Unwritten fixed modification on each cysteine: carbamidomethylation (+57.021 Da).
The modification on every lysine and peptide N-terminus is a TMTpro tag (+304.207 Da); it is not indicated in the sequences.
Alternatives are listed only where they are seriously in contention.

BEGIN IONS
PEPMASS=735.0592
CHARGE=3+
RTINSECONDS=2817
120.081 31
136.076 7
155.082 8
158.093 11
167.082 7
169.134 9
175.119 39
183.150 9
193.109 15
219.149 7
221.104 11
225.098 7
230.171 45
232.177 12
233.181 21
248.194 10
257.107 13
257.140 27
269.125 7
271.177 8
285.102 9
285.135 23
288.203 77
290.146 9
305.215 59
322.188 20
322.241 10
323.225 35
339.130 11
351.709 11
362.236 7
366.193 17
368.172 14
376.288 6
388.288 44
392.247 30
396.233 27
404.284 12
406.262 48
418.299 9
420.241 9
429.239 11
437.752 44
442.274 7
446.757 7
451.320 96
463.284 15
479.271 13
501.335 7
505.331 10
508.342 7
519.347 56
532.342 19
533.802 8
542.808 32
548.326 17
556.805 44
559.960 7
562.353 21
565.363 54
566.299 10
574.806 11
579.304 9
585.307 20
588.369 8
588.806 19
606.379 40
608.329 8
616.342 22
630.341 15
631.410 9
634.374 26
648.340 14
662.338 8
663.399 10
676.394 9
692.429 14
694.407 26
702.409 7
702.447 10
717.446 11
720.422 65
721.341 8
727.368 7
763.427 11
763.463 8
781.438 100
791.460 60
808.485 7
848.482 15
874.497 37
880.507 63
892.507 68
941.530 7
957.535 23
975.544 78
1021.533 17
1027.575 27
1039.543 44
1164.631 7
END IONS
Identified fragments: 451.320 y1 +K | 565.363 y2 +N | 694.407 y3 +E | 781.438 y4 +S | 880.507 y5 +V | 1027.575 y6 +F | 1164.631 y7 +H | 406.262 b1 +T | 519.347 b2 +L | 606.379 b3 +S | 720.422 b4 +N | 791.460 b5 +A | 892.507 b6 +T | 1039.543 b7 +M[Oxidation] | 588.806 b8²⁺ +H | 662.338 b9²⁺ +F | 676.394 y3-H2O | 763.427 y4-H2O | 501.335 b2-H2O | 588.369 b3-H2O | 702.409 b4-H2O | 874.497 b6-H2O | 975.544 b7-CH4SO | 1021.533 b7-H2O | 692.429 a4 | 763.463 a5 | 257.107 internal M[Oxidation]H-CO | 257.140 internal HF-CO | 285.102 internal M[Oxidation]H | 285.135 internal HF | 120.081 F immonium | 305.215 cleaved tag
Top candidate: TLSNATM[Oxidation]HFVSENK - 99%
Calculated mass: 2202.1600 Da
Precursor error: -1.9 ppm
Cleavages seen: 13 of 13
Protein's organism: Rattus norvegicus
Residues whose order the peaks leave open: none

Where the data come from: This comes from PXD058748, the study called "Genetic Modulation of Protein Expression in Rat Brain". organism=Rattus norvegicus. Experimental condition: material: whole brain. Enzyme used for proteolysis: trypsin. Recorded with HCD fragmentation (instrument: Orbitrap Fusion).